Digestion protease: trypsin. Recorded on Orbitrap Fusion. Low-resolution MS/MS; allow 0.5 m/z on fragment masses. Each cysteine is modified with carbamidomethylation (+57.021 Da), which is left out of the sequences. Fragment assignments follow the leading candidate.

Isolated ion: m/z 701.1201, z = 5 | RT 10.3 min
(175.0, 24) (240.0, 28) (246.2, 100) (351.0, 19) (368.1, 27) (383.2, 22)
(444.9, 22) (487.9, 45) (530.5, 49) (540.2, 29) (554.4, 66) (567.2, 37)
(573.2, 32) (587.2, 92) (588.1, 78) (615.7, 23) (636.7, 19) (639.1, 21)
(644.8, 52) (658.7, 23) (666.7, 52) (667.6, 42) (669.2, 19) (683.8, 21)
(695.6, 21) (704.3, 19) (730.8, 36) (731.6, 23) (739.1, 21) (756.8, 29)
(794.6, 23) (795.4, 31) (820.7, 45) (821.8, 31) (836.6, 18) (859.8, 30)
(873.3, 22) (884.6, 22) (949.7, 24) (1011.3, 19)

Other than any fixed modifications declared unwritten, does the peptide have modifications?
Negative.

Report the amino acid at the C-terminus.
R = arginine.

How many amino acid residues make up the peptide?
Residues: 30.

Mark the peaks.
  246.2 y2 +AR
  587.2 y5 +PED
  1011.3 y9
  644.8 y11++ +NY
  383.2 b4
  639.1 b6 +QQ
  873.3 b8 +PH
  554.4 b10++ +PH
  666.7 b12++ +PQ
  730.8 b13++ +Q
  573.2 b15+++ +QQ
  615.7 b16+++ +Q
  884.6 y15-H2O++
  175.0 y1 or b2

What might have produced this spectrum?
SSAHQQPHPHPQQQQQQQINYGDHDPEDAR, probability 99%

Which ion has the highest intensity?
m/z 246.2 is labelled y2, which refers to the last 2 residues (AR), charge 1+.

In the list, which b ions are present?
b4, b6, b8, b10, b12, b13, b15 and b16.

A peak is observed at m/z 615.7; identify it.
m/z 615.7 is labelled b16+++, which refers to the first 16 residues (SSAHQQPHPHPQQQQQ), charge 3+.